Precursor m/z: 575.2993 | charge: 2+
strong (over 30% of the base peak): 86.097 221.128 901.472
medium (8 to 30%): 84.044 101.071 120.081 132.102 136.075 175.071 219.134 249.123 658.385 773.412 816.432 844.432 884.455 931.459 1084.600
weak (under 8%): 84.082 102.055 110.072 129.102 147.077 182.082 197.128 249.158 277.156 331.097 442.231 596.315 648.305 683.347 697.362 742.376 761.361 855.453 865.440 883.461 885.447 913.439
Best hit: TFQDRPVSSL (very high)
Mass error: +1.3 ppm
Intensity explained: 83%
Backbone bonds with an ion: 7 of 9
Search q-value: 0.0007
Protein's organism: Homo sapiens
Peak identities: y1 (132.102), y2 (219.134), y6 (658.385), y7 (773.412), y8 (901.472), b2 (249.123), b5 (648.305), b7 (844.432), b8 (931.459), y8-H2O (883.461), y8-NH3 (884.455), y8-H2O++ (442.231), b8-H2O (913.439), a2 (221.128), a7 (816.432), int. SS-CO (147.077), int. SS (175.071), int. PV (197.128), immonium Q-NH3 (84.044), immonium L/I (86.097), immonium Q (101.071), immonium F (120.081)

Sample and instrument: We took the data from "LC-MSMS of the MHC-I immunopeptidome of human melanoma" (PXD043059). Species sampled: Homo sapiens. Conditions of this sample: extract: MHC class I immunoprecipitated peptides. No digest: the peptides were measured without adding a protease. Data were collected on orbitrap.